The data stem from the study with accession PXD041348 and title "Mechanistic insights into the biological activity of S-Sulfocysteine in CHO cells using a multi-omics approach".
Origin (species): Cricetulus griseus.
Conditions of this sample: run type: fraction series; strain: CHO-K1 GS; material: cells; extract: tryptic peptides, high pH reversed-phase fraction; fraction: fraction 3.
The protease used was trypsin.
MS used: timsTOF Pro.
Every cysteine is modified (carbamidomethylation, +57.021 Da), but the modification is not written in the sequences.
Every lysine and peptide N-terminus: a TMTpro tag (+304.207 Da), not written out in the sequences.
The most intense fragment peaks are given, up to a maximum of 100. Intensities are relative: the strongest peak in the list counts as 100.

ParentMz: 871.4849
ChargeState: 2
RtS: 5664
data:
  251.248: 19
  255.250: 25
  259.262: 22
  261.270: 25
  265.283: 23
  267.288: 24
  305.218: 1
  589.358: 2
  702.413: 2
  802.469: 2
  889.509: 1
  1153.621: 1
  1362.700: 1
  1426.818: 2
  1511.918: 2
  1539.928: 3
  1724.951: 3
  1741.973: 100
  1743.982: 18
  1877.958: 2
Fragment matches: 589.358: b3+, 802.469: b5+, 889.509: b6+, 1153.621: y7+, 1741.973: precursor+
Proposed peptide: NGLNVSIECK (prob. 90%)
Mods: only the fixed ones | Molecular formula: C62[13C]14H130N16[15N]4O23S | Cleavages seen: 3 of 9 | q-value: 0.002 | Residues the ladder does not order: N1-L3, N4-V5, I7-K10